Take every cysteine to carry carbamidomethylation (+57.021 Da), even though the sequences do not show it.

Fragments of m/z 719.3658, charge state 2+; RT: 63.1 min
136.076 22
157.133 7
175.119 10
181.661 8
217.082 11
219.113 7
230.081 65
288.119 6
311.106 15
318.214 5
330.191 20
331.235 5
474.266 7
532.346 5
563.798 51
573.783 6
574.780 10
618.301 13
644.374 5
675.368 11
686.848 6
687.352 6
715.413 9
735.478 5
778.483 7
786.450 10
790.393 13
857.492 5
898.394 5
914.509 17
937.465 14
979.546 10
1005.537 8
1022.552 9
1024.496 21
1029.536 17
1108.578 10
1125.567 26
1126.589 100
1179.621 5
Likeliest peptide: IAQTSFDTGADLAK (confidence 0.90)
Chemical formula: C62H100N16O23
Calculated monoisotopic mass: 1436.7147 Da
Precursor mass error: +1.6 ppm
Explained intensity: 14%
Bonds covered: 5 of 13
Protein match: 2'-acyl-2-O-sulfo-trehalose (hydroxy)phthioceranyltransferase PapA1 (papA1, P9WIK9)
Location: 348-361
Ions assigned: y3 331.235, y7 675.368, y8 790.393, y9 937.465, y10 1024.496, y12-H2O++ 618.301, a2 157.133
Looks chimeric with: YM[+15.9949]PNGAAAAVGLER (2+, m/z 718.35): y1 175.119, b2 311.106, y4 474.266, y6 644.374, y7 715.413, y8 786.450, y10 914.509

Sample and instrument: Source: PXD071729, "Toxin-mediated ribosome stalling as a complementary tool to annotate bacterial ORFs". Source organism: Mycobacterium tuberculosis H37Rv. Peptides were generated by digestion with trypsin. Spectrometer: Orbitrap Eclipse.